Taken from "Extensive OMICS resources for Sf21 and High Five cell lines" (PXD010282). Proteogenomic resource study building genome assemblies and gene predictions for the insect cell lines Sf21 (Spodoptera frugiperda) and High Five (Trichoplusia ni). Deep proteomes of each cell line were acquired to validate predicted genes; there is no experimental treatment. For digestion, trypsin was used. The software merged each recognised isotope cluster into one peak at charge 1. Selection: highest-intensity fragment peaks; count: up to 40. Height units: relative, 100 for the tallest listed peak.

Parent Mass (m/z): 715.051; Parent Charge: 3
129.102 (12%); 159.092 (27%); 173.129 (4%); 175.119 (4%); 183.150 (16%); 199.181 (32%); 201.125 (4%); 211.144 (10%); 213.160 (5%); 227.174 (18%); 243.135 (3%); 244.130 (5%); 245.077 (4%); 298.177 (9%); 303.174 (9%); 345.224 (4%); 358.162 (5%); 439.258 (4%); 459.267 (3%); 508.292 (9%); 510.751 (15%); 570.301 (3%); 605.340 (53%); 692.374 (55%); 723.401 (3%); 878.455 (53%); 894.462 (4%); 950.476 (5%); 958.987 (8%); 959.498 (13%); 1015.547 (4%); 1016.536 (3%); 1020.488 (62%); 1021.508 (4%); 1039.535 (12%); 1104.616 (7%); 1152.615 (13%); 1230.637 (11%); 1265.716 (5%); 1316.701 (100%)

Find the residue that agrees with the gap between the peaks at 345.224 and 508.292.
The separation is 163.068, consistent with tyrosine (Y) at residue mass 163.063.

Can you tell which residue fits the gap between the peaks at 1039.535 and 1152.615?
The peaks are 113.080 apart, matching leucine or isoleucine (L/I) with residue mass 113.084.

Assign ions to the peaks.
y1 +R: 175.119
y3 +GL: 345.224
y4 +Y: 508.292
y5 +P: 605.340
y5++: 303.174
y6 +S: 692.374
y7 +W: 878.455
y9 +LL: 1104.616
y11 +PD: 1316.701
y15++: 894.462
y16++ +E: 958.987
y17++ +L: 1015.547
b2 +IL: 227.174
b9: 1039.535
b10 +L: 1152.615
b11 +L: 1265.716
y16-NH3++: 950.476
b9-H2O: 1021.508
a2: 199.181
internal-LE: 243.135
internal-DK: 244.130
internal-ED: 245.077
internal-LED: 358.162
internal-PDLL: 439.258
Imm-W: 159.092

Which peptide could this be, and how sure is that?
- ILEDLDKPDLLWSPYGLR - 99%